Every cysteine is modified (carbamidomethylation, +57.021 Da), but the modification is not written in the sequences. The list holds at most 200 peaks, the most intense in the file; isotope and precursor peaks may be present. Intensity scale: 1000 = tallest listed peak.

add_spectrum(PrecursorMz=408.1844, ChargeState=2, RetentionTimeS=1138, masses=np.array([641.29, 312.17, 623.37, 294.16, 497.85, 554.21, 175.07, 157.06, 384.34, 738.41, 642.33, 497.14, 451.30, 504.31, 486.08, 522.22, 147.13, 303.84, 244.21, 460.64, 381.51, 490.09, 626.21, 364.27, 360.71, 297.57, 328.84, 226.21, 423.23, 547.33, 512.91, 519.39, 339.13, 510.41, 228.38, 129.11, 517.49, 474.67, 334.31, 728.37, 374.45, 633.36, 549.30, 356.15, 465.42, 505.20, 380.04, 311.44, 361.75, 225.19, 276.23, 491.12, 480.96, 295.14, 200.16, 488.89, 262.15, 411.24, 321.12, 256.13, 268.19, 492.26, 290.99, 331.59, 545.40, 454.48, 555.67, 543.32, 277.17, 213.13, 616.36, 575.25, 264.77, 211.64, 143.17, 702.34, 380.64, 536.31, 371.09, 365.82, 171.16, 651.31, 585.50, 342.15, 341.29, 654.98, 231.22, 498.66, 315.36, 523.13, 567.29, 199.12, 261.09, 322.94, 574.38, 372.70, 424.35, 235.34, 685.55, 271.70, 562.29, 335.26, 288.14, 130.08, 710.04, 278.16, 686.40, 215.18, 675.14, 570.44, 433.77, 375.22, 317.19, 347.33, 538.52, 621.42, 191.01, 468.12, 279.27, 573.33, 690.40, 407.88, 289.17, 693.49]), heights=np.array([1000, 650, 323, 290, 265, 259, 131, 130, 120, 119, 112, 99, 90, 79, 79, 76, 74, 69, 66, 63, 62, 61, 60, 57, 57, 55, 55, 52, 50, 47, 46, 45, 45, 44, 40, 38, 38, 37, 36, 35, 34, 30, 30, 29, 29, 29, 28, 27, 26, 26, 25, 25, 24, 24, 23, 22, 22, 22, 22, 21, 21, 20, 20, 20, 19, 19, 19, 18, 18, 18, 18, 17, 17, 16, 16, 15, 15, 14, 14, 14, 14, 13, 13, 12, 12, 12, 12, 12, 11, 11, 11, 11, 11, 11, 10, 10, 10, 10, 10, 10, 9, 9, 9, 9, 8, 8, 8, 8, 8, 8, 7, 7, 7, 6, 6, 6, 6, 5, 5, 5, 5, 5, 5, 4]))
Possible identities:
  SSSMEFK (99%)
Modifications: none; Calculated monoisotopic mass: 814.3531 Da; Matched intensity: 45%; Backbone bonds with an ion: 5 of 6; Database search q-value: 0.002; Protein match: Apolipoprotein B-100 (APOB, P04114); Position in protein: 3455-3461; Organism: Homo sapiens
Identified fragments: 294.16 (y2 +FK) | 423.23 (y3 +E) | 554.21 (y4 +M) | 641.29 (y5 +S) | 728.37 (y6 +S) | 175.07 (b2 +SS) | 262.15 (b3 +S) | 522.22 (b5 +ME) | 129.11 (y1-H2O) | 312.17 (y5-H2O++) | 157.06 (b2-H2O) | 424.35 (y3 13C) | 523.13 (b5 13C) | 642.33 (y5 13C)

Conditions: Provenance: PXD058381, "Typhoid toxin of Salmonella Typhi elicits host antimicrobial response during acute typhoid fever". Organism(s): Homo sapiens. Experimental condition: material: blood plasma, immunodepleted of 14 abundant proteins. Proteolysis was carried out with trypsin. Spectra were acquired by CID fragmentation; the instrument was LTQ Orbitrap Elite. Expect fragment mass errors of up to 0.5 m/z.